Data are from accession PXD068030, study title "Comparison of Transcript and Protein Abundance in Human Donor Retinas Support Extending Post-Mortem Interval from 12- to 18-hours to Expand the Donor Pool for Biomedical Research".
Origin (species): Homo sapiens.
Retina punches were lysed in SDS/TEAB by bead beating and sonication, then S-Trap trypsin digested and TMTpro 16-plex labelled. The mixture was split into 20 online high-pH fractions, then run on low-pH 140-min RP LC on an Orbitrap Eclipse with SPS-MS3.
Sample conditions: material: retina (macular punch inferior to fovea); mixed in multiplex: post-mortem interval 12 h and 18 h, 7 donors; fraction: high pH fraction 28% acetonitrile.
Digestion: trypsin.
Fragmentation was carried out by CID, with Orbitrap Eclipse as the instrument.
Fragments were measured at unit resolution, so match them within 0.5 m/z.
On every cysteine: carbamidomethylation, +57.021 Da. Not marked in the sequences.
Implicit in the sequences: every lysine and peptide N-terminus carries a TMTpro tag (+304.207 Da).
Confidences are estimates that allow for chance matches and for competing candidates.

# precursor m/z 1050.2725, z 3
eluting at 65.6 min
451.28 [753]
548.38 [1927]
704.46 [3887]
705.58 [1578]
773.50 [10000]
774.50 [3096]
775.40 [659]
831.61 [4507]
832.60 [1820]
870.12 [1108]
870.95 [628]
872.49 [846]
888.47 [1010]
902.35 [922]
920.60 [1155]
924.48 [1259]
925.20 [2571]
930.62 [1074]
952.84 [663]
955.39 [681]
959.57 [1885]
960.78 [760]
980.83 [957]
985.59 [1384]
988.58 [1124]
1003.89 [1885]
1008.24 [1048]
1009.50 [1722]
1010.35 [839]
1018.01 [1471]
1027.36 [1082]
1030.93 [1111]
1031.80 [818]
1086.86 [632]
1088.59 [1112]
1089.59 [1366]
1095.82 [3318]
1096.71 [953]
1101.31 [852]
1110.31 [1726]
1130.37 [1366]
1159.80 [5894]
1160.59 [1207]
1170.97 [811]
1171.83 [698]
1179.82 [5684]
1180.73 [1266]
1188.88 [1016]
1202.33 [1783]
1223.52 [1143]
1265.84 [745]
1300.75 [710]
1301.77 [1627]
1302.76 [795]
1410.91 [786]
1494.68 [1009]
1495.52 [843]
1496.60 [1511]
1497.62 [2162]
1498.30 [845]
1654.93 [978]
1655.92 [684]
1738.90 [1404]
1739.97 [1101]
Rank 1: TQGPVATEPDKDQGSVVPGLLK [highly likely]
Calculated monoisotopic mass: 3147.7961 Da | Precursor error: -0.1 ppm | Share of listed intensity explained: 33% | Backbone bonds with an ion: 8 of 21 | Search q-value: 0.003 | Protein: Microtubule-associated protein 6 (MAP6, Q96JE9) | Location: 451-472 | Species: Homo sapiens | Stretches of unproven order: T1-T7, P9-D10, K11-D12, G14-V16, P18-L21
Peak assignments: [(451.28, "y1"), (831.61, "y5"), (832.60, "y5 iso1"), (924.48, "b12++"), (925.20, "y12++"), (930.62, "y6"), (959.57, "b7"), (988.58, "b13++"), (1008.24, "b14-H2O++"), (1030.93, "y14++"), (1086.86, "y15-H2O++"), (1088.59, "b8"), (1095.82, "y15++"), (1101.31, "b16-H2O++"), (1110.31, "b16++"), (1159.80, "b17++"), (1300.75, "b10"), (1301.77, "y10"), (1302.76, "y10 iso1")]